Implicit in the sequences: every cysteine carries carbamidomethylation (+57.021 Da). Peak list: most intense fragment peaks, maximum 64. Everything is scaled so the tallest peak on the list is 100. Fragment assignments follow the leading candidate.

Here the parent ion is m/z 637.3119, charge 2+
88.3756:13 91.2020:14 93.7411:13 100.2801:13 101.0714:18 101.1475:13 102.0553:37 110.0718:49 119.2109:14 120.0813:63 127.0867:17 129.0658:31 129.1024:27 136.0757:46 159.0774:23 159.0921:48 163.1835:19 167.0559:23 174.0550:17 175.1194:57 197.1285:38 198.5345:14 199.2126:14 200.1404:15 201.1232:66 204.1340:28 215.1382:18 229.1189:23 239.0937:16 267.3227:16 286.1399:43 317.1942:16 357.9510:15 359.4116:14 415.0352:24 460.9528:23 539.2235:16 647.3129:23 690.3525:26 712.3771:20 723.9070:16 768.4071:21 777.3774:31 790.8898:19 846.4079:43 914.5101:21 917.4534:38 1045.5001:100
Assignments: imm. E at 102.0553, imm. W at 159.0921, y1 at 175.1194, a2 at 201.1232, b2 at 229.1189, b3 at 286.1399, y3 at 317.1942, y7 at 846.4079, y8 at 917.4534, y10 at 1045.5001
Leading candidate: VEGAADWLDAAR (99%)
Molecular formula: C55H84N16O19 | Matched intensity: 36% | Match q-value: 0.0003 | Stretches of unproven order: V1-E2, D6-D9

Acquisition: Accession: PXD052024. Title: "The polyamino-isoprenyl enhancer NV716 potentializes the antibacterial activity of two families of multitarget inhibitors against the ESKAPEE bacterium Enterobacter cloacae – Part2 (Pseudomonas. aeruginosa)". Organism(s): Pseudomonas aeruginosa BWHPSA046. Experimental condition: strain: PAO1; material: total cell lysate; extract: streptavidin enrichment of desthiobiotin-clicked proteins. The peptides come from proteins digested with trypsin. Instrument for these spectra: Q Exactive Plus. The peak lists were processed by MaxQuant, which moves fragments of known charge to their 1+ m/z.